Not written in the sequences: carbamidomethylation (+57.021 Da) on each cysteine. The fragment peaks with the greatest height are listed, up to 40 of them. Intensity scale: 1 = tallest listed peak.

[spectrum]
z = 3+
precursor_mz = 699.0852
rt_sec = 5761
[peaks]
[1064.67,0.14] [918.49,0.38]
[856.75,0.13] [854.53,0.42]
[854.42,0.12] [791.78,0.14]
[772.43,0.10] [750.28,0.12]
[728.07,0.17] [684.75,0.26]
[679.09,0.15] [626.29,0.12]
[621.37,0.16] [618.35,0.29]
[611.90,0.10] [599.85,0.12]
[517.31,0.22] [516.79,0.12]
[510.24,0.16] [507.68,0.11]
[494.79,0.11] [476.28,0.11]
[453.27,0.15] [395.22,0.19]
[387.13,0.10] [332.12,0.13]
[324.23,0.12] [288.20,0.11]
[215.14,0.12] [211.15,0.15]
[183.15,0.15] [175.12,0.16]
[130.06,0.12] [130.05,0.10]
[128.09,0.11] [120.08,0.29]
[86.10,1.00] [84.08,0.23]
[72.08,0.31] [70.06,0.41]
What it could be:
* ISAIKDIIPLLEK[+43.0058]TTQLR [40%]
* other [60%]
Neutral mass: 2094.234 Da
Fragment annotation: 86.10 is Imm-L/I, 854.53 is b8, 70.06 is Imm-P, 918.49 is y7, 618.35 is y5, 84.08 is Imm-K-NH3, 517.31 is y4, 395.22 is y6^2+, 175.12 is y1, 621.37 is y10^2+, 1064.67 is b10, 324.23 is int(IIP), 288.20 is y2, 772.43 is y6-NH3

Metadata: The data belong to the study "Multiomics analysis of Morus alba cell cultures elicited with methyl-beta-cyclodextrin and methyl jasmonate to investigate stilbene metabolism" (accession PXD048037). In terms of species, the sample is from Morus alba. Conditions of this sample: material: suspension culture cells; extract: total protein, phenol extraction, tryptic digest. Digested with trypsin. Precursors were fragmented using CID; instrument: 6550 iFunnel Q-TOF LC/MS.